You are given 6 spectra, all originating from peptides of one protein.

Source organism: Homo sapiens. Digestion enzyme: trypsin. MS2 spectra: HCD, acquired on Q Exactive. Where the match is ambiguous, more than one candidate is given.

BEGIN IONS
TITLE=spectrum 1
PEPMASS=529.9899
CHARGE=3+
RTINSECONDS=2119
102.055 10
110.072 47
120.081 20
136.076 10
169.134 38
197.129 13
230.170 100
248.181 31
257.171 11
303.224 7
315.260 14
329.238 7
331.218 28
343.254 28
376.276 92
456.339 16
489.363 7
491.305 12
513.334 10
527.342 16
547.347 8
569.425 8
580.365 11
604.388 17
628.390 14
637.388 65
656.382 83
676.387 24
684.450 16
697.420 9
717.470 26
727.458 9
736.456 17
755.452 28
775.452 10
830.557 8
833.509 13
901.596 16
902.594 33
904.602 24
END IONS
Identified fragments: y1 (376.276), y3 (580.365), y4 (637.388), y5 (736.456), y6 (833.509), b1 (331.218), b3 (527.342), b4 (656.382), b5 (755.452), a1 (303.224), a4 (628.390), a5 (727.458), E immonium (102.055), F immonium (120.081), tag ion (230.170)
Sequence: (+229.16)-TPVEVPVGGFK(+229.16)
Confidence: 0.99

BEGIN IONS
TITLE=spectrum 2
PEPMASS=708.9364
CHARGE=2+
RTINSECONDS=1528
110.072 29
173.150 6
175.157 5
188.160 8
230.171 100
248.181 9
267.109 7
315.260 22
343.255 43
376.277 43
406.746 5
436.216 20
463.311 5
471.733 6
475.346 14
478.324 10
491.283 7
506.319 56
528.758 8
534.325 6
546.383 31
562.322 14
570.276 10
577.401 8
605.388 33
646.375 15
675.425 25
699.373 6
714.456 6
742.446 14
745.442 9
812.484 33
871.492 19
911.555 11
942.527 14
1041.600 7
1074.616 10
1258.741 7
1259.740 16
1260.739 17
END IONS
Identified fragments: y1 (376.277), y2 (475.346), y3 (546.383), y4 (675.425), y5 (812.484), y5++ (406.746), y6 (911.555), y7 (1074.616), b1 (343.255), b2 (506.319), b3 (605.388), b4 (742.446), b5 (871.492), b6 (942.527), b7 (1041.600), a1 (315.260), a2 (478.324), a4 (714.456), internal-HE (267.109), H immonium (110.072), tag ion (230.171)
Sequence: (+229.16)-LYVHEAVK(+229.16)
Confidence: 0.99

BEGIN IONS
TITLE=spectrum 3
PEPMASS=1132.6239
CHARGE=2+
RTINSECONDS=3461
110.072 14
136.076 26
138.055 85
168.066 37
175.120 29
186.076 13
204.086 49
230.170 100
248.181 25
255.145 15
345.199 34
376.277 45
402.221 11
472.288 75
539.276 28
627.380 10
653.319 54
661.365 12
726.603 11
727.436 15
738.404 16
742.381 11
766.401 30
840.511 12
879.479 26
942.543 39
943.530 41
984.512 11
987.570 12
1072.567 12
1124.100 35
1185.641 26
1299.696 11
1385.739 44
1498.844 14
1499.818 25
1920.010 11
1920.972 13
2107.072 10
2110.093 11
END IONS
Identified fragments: y1 (175.120), y4 (472.288), y9 (943.530), y10 (1072.567), y11 (1185.641), y13 (1385.739), y14 (1498.844), b1 (345.199), b2 (402.221), b3 (539.276), b4 (653.319), b5 (766.401), b6 (879.479), b10++ (661.365), y2-NH3 (255.145), a5 (738.404), prec-NH3++ (1124.100), H immonium (110.072), tag ion (230.170)
Sequence: (+229.16)-DGHNLISLLEVLSGDSLPR
Confidence: 0.99

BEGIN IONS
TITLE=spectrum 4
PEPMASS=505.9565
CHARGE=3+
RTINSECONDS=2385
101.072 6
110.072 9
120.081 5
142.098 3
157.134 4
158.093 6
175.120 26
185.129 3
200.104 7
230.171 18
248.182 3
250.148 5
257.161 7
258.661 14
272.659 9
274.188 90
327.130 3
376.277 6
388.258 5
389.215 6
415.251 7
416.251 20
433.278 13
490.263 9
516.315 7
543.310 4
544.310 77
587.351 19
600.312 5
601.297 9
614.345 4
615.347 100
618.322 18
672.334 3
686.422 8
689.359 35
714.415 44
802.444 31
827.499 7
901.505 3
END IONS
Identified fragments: y1 (175.120), y2 (274.188), y3 (389.215), y4 (490.263), y5 (618.322), y6 (689.359), y7 (802.444), y8 (901.505), b1 (416.251), b2 (544.310), b3 (615.347), b4 (714.415), b5 (827.499), y1-NH3 (158.093), y2-NH3 (257.161), y5-H2O (600.312), y5-NH3 (601.297), y6-NH3 (672.334), a1 (388.258), a2 (516.315), a3 (587.351), a4 (686.422), internal-LA-CO (157.134), internal-LA (185.129), internal-QA (200.104), Q immonium (101.072), tag ion (230.171)
Sequence: (+229.16)-WQAVLAQTDVR
Confidence: 0.99

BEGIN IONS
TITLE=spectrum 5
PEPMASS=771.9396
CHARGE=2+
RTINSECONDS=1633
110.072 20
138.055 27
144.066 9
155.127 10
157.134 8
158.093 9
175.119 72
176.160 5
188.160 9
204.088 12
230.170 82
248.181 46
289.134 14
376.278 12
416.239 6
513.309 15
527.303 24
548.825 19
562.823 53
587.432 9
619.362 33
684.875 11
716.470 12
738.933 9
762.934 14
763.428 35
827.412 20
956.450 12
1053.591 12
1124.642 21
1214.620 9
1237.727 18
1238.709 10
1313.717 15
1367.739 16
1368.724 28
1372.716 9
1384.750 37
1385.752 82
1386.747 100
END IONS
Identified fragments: y1 (175.119), y7 (827.412), y8 (956.450), b1 (587.432), b2 (716.470), b5 (1053.591), b5++ (527.303), b6 (1124.642), b6++ (562.823), b7 (1237.727), b7++ (619.362), b8++ (684.875), y1-NH3 (158.093), y2-NH3 (289.134), prec-H2O++ (762.934), prec-NH3++ (763.428), tag ion (230.170)
Sequence: (+229.16)-K(+229.16)ESYSALMR
Confidence: 0.99

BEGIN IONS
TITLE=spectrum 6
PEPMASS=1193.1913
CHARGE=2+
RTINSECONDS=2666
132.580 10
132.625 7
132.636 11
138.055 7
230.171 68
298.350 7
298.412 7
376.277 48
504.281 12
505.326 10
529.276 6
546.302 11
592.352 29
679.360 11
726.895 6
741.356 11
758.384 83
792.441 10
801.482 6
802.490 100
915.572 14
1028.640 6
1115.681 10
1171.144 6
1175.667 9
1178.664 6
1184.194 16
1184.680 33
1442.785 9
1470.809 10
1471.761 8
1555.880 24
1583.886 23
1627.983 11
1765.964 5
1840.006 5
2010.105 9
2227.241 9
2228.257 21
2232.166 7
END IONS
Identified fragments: y1 (376.277), y2 (505.326), y3 (592.352), y5 (802.490), y6 (915.572), y8 (1115.681), y13 (1627.983), b2 (546.302), b4 (758.384), b10++ (679.360), b11 (1470.809), b12 (1583.886), b12++ (792.441), b16 (2010.105), b2-NH3 (529.276), b4-NH3 (741.356), b11-H2O++ (726.895), a12 (1555.880), prec-H2O++ (1184.194), prec-NH3++ (1184.680), tag ion (230.171)
Sequence: (+229.16)-C(+57.02)RPDQLTGLSLLPLSEK(+229.16)
Confidence: 0.99

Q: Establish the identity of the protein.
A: Plectin (PLEC, Q15149).